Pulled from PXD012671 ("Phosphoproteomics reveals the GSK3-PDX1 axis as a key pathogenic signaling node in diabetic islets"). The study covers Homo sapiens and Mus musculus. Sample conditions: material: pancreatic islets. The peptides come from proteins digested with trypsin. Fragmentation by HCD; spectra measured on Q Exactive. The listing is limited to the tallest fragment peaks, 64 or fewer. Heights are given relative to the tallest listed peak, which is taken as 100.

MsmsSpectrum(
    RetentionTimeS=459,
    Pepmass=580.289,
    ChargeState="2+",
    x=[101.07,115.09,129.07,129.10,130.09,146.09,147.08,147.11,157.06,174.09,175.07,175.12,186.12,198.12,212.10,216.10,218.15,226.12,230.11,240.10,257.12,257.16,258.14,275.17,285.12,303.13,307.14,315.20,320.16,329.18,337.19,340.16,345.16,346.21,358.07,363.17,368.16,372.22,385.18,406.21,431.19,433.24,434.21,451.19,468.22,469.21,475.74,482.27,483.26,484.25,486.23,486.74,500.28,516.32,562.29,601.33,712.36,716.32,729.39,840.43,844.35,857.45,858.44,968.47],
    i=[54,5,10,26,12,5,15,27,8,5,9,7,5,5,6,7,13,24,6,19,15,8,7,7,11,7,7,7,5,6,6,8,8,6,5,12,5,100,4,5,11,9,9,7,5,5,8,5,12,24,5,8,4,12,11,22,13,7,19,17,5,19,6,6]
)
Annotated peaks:
147.11 y1+ +K
275.17 y2+ +Q
372.22 y3+ +P
500.28 y4+ +Q
601.33 y5+ +T
729.39 y6+ +Q
857.45 y7+ +Q
175.07 b2+ +SS
303.13 b3+ +Q
431.19 b4+ +Q
129.10 y1-H2O+
130.09 y1-NH3+
257.16 y2-H2O+
258.14 y2-NH3+
482.27 y4-H2O+
483.26 y4-NH3+
712.36 y6-NH3+
840.43 y7-NH3+
968.47 y8-NH3+
484.25 y8-H2O++
157.06 b2-H2O+
285.12 b3-H2O+
147.08 a2+
198.12 QP-CO internal
212.10 QT-H2O internal
216.10 SQ internal
226.12 QP internal
230.11 QT internal
257.12 QQ internal
486.23 QQQT internal
101.07 imm(Q)
Likeliest peptide: SSQQQTQPQK
Certainty: firm, 99%
Mods: none
Molecular formula: C46H78N16O19